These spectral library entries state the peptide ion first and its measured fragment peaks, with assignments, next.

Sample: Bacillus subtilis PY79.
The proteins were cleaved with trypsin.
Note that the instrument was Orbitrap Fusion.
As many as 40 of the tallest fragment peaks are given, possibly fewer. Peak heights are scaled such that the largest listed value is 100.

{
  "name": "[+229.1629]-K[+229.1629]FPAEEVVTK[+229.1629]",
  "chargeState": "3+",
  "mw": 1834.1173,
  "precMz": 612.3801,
  "Mz": [259.268,230.171,1160.674,248.181,1676.997,376.277,110.072,1031.625,1259.745,477.325,1065.606,1132.678,734.499,587.430,706.504,576.393,716.498,1101.633,136.076,1003.635,176.160,188.160,175.119,489.361,582.383,874.594,120.081,1817.138,994.577,902.589,1358.810,602.369,1231.745,433.298,1518.872,675.463,475.346,1520.863,900.502,315.260],
  "rel_int": [100,31,24,24,22,18,12,9,9,9,8,7,7,7,6,6,6,5,5,5,5,4,4,4,3,3,3,3,3,3,3,3,3,3,3,3,3,3,3,3],
  "assignment": ["","tag ion","b6","","","y1","","b5","b7","y2","","a6","b2","b1","a2","y3","","y8","","a5","","","","","","a4","immonium F","","","b4","b8","","a7","","","y4","","","",""]
}
Reliability: 99%

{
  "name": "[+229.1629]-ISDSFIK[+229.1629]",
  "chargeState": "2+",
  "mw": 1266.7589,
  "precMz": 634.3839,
  "Mz": [259.268,230.171,1109.639,376.277,248.182,545.316,723.463,1679.845,925.522,779.417,110.072,315.260,343.255,176.160,188.160,613.331,632.348,473.330,892.500,489.362,136.076,751.422,120.081,1038.605,1092.624,636.431,838.491,430.288,1249.773,433.299,175.119,899.447,447.315,1635.828,317.259,331.219,475.345,570.231],
  "rel_int": [100,33,22,16,15,9,8,7,7,7,7,6,5,5,4,4,4,4,4,3,3,3,3,3,3,2,2,2,1,1,1,1,1,1,1,1,1,1],
  "assignment": ["","tag ion","","y1","","b3","y4","","y6","b5","","a1","b1","","","","b4","","b6","y2","","a5","immonium F","","","y3","y5","b2","","","","","","","","","",""]
}
Reliability: 99%